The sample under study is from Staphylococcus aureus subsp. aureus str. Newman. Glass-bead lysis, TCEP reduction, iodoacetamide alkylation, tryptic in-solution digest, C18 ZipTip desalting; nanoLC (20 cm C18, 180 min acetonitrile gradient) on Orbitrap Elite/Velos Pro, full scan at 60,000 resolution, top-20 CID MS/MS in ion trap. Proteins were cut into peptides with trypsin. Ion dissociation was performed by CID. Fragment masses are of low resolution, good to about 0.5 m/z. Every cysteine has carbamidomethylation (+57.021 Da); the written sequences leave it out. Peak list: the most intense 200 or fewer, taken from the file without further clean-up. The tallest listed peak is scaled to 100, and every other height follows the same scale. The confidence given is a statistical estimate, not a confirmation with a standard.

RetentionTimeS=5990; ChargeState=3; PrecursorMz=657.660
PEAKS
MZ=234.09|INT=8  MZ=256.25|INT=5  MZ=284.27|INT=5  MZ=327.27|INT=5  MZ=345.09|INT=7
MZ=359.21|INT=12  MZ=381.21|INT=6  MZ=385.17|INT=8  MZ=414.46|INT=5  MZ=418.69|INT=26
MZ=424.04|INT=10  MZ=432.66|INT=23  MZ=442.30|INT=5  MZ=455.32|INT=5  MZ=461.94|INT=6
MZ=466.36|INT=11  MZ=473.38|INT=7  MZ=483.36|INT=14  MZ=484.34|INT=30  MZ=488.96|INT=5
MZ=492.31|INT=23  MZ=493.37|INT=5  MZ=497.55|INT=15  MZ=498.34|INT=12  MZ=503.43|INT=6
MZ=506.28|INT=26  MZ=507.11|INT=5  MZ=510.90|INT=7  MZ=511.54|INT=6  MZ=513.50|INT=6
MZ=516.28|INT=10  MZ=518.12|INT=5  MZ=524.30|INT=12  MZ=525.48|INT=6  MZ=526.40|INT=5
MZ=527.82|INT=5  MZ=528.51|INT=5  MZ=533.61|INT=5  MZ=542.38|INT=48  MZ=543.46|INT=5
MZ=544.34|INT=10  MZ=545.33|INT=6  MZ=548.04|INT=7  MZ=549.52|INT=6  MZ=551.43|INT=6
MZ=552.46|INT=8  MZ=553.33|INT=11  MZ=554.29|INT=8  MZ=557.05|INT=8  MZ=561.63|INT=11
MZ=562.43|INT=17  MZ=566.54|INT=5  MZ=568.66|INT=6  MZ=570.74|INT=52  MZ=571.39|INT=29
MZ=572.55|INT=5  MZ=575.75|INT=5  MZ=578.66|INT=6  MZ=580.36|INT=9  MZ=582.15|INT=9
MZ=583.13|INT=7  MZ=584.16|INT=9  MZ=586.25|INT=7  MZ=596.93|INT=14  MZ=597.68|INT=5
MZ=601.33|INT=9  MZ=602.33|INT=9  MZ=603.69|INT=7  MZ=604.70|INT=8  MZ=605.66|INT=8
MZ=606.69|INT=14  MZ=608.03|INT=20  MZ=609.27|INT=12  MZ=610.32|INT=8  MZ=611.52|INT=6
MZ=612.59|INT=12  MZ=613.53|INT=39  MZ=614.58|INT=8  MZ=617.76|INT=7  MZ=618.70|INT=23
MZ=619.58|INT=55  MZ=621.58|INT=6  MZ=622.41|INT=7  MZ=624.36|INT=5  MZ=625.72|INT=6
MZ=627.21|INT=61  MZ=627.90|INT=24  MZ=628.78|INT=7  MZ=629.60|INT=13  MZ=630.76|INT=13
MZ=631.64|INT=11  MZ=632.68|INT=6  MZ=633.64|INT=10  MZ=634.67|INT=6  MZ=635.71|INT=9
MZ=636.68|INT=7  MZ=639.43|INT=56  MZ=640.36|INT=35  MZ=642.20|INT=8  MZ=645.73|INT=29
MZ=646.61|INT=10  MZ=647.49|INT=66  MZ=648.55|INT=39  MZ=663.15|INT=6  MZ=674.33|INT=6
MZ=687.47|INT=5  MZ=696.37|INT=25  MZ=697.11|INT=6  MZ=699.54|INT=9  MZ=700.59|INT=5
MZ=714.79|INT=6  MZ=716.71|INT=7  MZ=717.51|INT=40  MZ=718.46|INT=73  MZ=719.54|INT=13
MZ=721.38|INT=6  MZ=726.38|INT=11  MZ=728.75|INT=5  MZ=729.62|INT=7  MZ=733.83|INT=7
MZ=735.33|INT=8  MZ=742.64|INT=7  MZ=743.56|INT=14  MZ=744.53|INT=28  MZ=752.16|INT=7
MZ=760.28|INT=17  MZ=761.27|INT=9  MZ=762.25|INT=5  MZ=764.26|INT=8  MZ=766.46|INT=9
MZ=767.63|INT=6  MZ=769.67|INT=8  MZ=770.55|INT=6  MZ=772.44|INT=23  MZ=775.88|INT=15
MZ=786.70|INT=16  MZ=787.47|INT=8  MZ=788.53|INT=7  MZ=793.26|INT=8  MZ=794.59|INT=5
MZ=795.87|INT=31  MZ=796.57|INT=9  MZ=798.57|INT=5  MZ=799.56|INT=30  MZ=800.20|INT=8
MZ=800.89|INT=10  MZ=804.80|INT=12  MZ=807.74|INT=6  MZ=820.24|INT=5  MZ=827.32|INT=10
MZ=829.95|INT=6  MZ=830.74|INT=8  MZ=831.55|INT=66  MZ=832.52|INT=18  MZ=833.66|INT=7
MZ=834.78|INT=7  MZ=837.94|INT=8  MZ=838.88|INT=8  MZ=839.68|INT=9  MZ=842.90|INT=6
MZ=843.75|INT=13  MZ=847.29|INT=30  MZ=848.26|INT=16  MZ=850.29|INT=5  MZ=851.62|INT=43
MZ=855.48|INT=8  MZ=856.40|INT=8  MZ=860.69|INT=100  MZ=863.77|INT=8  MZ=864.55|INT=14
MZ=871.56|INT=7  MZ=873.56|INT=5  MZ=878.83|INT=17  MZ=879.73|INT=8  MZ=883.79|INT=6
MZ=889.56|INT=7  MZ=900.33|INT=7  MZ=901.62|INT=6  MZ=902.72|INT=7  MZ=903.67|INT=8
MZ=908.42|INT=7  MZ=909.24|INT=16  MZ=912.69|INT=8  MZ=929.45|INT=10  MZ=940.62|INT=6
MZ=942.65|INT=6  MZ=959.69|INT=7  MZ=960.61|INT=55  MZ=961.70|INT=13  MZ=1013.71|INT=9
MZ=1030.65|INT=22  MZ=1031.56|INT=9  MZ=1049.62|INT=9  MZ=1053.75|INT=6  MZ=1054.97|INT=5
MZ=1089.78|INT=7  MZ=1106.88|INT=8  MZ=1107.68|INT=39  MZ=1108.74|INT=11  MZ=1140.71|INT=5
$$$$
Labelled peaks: 466.36 (y4-H2O), 484.34 (y4), 506.28 (b8²⁺), 570.74 (b9²⁺), 580.36 (b5), 647.49 (y5), 696.37 (y11²⁺), 717.51 (b6), 718.46 (y6), 719.54 (y6 13C), 744.53 (b12²⁺), 793.26 (b13²⁺), 795.87 (y13²⁺), 831.55 (y7), 832.52 (y7 13C), 843.75 (b14²⁺), 860.69 (y14²⁺), 864.55 (b7), 909.24 (b15²⁺), 960.61 (y8), 961.70 (y8 13C), 1107.68 (y9), 1108.74 (y9 13C), 1140.71 (b9)
Best hit: DK[Label:13C(6)15N(2)]EAQHFFELAYPTMK[Label:13C(6)15N(2)]
Confidence: 99%
Molecular formula: C78[13C]12H131N17[15N]4O26S; Calculated monoisotopic mass: 1969.9579 Da; Organism: Staphylococcus aureus